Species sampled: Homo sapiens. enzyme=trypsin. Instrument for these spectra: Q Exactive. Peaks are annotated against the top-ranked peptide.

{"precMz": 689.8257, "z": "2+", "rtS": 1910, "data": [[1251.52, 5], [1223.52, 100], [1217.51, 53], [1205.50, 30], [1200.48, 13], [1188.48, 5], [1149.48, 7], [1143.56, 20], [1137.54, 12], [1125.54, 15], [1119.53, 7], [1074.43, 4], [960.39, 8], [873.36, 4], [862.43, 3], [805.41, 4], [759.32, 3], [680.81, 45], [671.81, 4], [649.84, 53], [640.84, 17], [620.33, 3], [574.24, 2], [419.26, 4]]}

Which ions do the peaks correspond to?
y4 = 574.24, y6 = 759.32, y7 = 873.36, y8 = 960.39, b1 = 419.26, b3 = 620.33, b5 = 805.41, b6 = 862.43, precursor-H3PO4++ = 640.84, precursor-H2O++ = 680.81

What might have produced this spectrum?
(tmtpro)-NSNANGY(ph)VR
Probability correct: 0.99

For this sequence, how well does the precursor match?
Theoretical m/z = 689.8254, thus error = +0.4 ppm.

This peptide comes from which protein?
Semaphorin-4C (SEMA4C, Q9C0C4), residues 783 to 791.

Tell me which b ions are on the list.
b1, b3, b5 and b6.